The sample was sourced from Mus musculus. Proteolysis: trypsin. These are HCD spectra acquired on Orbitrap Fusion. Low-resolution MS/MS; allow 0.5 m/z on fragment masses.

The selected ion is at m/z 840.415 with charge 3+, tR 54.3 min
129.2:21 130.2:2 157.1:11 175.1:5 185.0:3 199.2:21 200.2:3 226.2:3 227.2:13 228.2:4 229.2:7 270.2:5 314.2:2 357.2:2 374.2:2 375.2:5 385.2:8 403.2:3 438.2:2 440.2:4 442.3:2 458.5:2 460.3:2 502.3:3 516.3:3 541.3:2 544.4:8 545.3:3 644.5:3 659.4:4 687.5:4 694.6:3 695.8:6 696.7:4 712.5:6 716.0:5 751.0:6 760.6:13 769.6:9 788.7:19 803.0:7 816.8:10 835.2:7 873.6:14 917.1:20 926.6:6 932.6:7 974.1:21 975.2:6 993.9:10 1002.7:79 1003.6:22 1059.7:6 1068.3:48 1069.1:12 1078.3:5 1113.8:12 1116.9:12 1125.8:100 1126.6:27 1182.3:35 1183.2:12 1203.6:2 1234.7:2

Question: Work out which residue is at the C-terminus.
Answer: Arginine [R].

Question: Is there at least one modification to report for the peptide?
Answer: None.

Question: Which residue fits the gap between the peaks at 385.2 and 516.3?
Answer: The difference is 131.1, which corresponds to methionine (M), residue mass 131.0.

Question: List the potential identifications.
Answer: GVIDMGNSLIERGACAGSEDAVKAR
P(correct): 0.99

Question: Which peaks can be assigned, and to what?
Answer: 175.1 [y1] | 544.4 [y5] | 659.4 [y6] | 932.6 [y9] | 1003.6 [y10] | 502.3 [y10++] | 1234.7 [y13] | 695.8 [y14++] | 760.6 [y15++] | 816.8 [y16++] | 873.6 [y17++] | 917.1 [y18++] | 974.1 [y19++] | 1002.7 [y20++] | 1068.3 [y21++] | 1125.8 [y22++] | 1182.3 [y23++] | 788.7 [y23+++] | 157.1 [b2] | 270.2 [b3] | 385.2 [b4] | 516.3 [b5] | 229.2 [y2-NH3] | 129.2 [a2]

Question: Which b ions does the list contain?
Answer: b2, b3, b4 and b5.

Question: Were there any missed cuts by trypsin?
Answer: Number missed: 2, directly after R12 and K23.

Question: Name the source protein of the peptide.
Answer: Spectrin alpha chain, non-erythrocytic 1 (Sptan1, P16546), residues 1608 to 1632.